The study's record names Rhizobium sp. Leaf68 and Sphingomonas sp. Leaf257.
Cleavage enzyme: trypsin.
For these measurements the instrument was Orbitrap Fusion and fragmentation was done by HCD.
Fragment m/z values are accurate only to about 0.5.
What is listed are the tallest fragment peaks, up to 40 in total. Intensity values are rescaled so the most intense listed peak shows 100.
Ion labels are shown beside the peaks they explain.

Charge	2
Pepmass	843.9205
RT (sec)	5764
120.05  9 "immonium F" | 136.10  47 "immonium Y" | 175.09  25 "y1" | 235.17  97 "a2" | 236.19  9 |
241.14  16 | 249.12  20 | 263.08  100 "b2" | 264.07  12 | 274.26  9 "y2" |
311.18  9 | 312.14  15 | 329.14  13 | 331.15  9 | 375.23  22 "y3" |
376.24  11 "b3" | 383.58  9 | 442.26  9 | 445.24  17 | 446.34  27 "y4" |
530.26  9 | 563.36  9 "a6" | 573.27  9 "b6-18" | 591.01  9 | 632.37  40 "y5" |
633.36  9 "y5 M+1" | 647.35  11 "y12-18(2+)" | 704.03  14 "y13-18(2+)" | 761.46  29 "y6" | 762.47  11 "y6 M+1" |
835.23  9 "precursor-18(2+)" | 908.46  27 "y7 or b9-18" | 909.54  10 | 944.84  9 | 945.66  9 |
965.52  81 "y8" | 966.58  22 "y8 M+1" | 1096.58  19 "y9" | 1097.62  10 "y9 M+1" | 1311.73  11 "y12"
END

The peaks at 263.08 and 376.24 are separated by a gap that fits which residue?
gap=113.16; residue=leucine or isoleucine (L/I); residue mass=113.08

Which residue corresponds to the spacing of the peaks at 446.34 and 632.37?
Gap 186.03: tryptophan (W), residue mass 186.08.

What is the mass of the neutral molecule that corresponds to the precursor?
From (m/z − 1.00728) × 2 we get 1685.826 Da.

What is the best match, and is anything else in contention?
VYLGGTMGFEWATVR
Probability correct: 99%

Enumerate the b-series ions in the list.
b2 and b3.

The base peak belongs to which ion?
Peak at m/z 263.08, assigned b2: the first 2 residues (VY), charge 1+.